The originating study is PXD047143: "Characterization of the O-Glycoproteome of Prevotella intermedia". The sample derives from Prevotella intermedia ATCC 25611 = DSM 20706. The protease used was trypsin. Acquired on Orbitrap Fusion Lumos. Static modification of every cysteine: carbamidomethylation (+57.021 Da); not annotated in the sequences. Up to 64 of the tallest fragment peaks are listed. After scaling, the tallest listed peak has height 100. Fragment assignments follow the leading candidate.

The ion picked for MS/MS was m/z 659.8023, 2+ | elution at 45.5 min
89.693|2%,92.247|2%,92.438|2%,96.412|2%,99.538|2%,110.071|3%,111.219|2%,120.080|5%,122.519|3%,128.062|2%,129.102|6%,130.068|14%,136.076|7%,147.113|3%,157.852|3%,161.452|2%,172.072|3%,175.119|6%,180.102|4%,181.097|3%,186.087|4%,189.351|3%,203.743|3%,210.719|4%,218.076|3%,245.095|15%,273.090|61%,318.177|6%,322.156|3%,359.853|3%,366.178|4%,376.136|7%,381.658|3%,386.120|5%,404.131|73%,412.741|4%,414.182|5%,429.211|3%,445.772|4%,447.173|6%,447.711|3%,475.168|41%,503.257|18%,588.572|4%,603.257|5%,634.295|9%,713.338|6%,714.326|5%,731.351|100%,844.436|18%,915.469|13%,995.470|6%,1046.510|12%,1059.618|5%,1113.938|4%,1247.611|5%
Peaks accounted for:
147.11 → y1 +K
318.18 → y3 +GN
503.26 → y5 +GQ
634.30 → y6 +M
731.35 → y7 +P
366.18 → y7(2+)
844.44 → y8 +L
915.47 → y9 +A
1046.51 → y10 +M
273.09 → b2 +[Delta:H(2)C(2)]-MD
404.13 → b3 +M
475.17 → b4 +A
129.10 → y1-H2O
429.21 → y4-NH3
714.33 → y7-NH3
386.12 → b3-H2O
130.07 → a1
245.10 → a2
376.14 → a3
447.17 → a4
172.07 → int(GN)
186.09 → int(GQ)
414.18 → int(PMGQ)
Top hit: [Delta:H(2)C(2)]-MDMALPMGQGNK
Confidence: 90%
PTMs: an acetaldehyde adduct on the N-terminus | Calculated monoisotopic mass: 1317.5879 Da | Mass error: +1.6 ppm | Bond coverage: 8 of 11 | Observed mass: 1317.590 Da | Stretches of unproven order: M1-D2, G8-Q9, G10-N11